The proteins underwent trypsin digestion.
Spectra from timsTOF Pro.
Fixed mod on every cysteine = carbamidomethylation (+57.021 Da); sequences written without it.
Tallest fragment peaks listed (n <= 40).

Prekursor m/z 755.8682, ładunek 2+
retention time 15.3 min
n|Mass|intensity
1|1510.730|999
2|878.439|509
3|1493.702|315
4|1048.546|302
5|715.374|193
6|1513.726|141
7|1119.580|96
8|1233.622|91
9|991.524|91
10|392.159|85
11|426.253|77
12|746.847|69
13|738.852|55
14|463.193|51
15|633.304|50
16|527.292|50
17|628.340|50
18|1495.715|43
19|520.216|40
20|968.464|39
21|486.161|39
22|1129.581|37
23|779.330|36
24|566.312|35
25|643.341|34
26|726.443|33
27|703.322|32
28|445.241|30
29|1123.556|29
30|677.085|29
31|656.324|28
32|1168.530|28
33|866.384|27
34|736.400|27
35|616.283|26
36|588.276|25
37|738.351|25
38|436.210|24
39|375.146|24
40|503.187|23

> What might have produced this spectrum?
YNNAGIYSTTPGPR
Estimated confidence: very high

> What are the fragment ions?
426.253 [y4]; 527.292 [y5]; 628.340 [y6]; 715.374 [y7]; 878.439 [y8]; 991.524 [y9]; 1048.546 [y10]; 1119.580 [y11]; 1233.622 [y12]; 392.159 [b3]; 463.193 [b4]; 520.216 [b5]; 633.304 [b6]; 503.187 [b5-NH3]; 779.330 [b7-NH3]; 1510.730 [parent]

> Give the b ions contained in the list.
b3, b4, b5 and b6.

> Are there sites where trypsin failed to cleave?
No, none.

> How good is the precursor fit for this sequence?
The error is +0.4 ppm, given a calculated m/z of 755.8679.

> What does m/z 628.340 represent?
Ion y6 is the peak at m/z 628.340: the last 6 residues (TTPGPR), charge 1+.